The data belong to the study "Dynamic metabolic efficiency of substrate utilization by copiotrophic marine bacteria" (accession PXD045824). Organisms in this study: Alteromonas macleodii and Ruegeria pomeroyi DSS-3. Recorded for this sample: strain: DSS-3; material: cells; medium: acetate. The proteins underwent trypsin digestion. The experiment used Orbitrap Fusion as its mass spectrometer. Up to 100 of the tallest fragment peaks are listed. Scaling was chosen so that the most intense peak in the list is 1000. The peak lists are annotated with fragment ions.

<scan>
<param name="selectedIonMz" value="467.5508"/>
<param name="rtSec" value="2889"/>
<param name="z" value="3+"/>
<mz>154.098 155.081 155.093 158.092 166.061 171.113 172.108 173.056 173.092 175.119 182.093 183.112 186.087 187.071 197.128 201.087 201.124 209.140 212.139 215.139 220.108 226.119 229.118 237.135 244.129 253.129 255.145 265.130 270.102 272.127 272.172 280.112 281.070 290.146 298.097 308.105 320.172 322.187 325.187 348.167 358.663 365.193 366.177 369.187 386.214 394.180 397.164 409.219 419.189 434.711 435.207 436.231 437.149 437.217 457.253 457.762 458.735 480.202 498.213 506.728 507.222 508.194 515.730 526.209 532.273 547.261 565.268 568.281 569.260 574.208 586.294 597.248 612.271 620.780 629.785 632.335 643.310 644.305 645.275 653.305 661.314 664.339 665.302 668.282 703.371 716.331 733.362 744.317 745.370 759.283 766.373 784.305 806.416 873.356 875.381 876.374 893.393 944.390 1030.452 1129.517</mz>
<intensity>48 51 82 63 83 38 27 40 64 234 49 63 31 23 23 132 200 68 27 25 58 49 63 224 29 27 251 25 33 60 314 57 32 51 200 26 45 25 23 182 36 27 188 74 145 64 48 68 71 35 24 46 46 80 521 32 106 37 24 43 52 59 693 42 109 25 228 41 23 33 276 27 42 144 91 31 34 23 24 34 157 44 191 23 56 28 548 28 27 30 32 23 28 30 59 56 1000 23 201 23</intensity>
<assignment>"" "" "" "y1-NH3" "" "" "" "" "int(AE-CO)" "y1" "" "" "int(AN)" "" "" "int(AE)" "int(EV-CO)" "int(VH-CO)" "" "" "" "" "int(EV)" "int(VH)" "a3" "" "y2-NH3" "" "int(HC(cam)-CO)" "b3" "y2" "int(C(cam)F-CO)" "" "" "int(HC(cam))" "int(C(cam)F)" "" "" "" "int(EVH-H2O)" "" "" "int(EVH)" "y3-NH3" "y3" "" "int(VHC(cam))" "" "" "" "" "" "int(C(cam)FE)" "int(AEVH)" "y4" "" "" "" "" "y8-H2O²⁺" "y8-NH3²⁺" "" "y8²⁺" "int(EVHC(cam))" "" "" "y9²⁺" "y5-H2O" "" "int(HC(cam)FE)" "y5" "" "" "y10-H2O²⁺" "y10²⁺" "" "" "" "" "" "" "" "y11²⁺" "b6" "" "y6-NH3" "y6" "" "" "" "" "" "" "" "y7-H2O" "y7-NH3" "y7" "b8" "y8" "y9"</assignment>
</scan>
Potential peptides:
#1 AAEVHC(cam)FEANPR | secure, 99%
Mods: carbamidomethylation on C6; Molecular formula: C59H89N19O19S; Calculated mass: 1399.6303 Da; Organism: Ruegeria pomeroyi; Residues the ladder does not order: none